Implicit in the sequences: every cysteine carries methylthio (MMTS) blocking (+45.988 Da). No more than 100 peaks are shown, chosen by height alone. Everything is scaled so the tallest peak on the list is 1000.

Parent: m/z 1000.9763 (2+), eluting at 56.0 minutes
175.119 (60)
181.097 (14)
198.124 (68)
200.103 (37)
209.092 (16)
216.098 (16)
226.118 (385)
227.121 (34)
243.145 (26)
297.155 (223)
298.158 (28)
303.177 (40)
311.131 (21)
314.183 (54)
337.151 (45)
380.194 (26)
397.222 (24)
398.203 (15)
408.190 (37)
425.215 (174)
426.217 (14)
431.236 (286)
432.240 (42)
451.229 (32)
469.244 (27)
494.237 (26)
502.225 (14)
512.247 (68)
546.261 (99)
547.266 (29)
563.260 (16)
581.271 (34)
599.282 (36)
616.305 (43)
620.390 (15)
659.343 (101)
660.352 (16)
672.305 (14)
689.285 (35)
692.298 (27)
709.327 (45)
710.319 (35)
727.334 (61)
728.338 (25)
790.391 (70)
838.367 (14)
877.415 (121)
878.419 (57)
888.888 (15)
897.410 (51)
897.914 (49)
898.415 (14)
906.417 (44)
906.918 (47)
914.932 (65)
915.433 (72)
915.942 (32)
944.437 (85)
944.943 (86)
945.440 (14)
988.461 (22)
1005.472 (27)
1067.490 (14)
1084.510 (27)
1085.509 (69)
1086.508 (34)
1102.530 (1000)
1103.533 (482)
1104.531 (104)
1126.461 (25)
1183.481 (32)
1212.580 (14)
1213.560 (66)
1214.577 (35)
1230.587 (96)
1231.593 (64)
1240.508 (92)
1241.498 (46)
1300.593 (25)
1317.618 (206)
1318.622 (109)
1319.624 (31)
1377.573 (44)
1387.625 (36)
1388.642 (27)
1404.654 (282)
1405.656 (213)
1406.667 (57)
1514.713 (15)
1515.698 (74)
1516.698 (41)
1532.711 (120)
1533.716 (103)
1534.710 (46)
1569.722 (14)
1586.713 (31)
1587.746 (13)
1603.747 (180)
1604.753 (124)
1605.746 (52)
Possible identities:
1) ATPQAQSSQPQSMLDQQR: near certain
Calculated monoisotopic mass: 1999.9382 Da | Error: -0.1 ppm | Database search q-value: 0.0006 | Specificity: one end was not made by the enzyme | Order not fixed by the main ion series: A1-T2, P3-Q4
Marked peaks: 175.119 [y1], 303.177 [y2], 431.236 [y3], 546.261 [y4], 659.343 [y5], 790.391 [y6], 877.415 [y7], 1005.472 [y8], 1102.530 [y9], 1230.587 [y10], 1317.618 [y11], 1404.654 [y12], 1532.711 [y13], 1603.747 [y14], 914.932 [y16^2+], 398.203 [b4], 469.244 [b5], 1084.510 [y9-H2O], 1085.509 [y9-NH3], 1212.580 [y10-H2O], 1213.560 [y10-NH3], 1300.593 [y11-NH3], 1387.625 [y12-NH3], 1514.713 [y13-H2O], 1586.713 [y14-NH3], 906.417 [y16-NH3^2+], 380.194 [b4-H2O], 451.229 [b5-H2O], 198.124 [internal PQ-CO], 200.103 [internal QA], 216.098 [internal QS], 226.118 [internal PQ], 297.155 [internal PQA], 425.215 [internal PQAQ], 512.247 [internal PQAQS], 599.282 [internal PQAQSS], 672.305 [internal PQSMLD], 227.121 [internal PQ M+1], 298.158 [internal PQA M+1], 426.217 [internal PQAQ M+1], 432.240 [y3 M+1], 547.266 [y4 M+1], 660.352 [y5 M+1], 878.419 [y7 M+1], 906.918 [y16-NH3^2+ M+1], 915.433 [y16^2+ M+1], 915.942 [y16^2+ M+2], 1086.508 [y9-NH3 M+1], 1103.533 [y9 M+1], 1104.531 [y9 M+2], 1231.593 [y10 M+1], 1318.622 [y11 M+1], 1319.624 [y11 M+2], 1405.656 [y12 M+1], 1406.667 [y12 M+2], 1533.716 [y13 M+1], 1534.710 [y13 M+2], 1604.753 [y14 M+1], 1605.746 [y14 M+2]

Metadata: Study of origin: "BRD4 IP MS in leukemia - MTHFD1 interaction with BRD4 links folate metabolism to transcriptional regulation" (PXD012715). Sample source (organism): Homo sapiens. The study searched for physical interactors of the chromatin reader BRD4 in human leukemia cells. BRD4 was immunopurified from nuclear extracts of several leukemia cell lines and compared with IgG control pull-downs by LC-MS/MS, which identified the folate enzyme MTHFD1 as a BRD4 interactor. Experimental condition: material: nuclear extract of leukemia cells; extract: BRD4 immunopurification, on-bead digest. Protease used: trypsin. These are HCD spectra acquired on Q Exactive.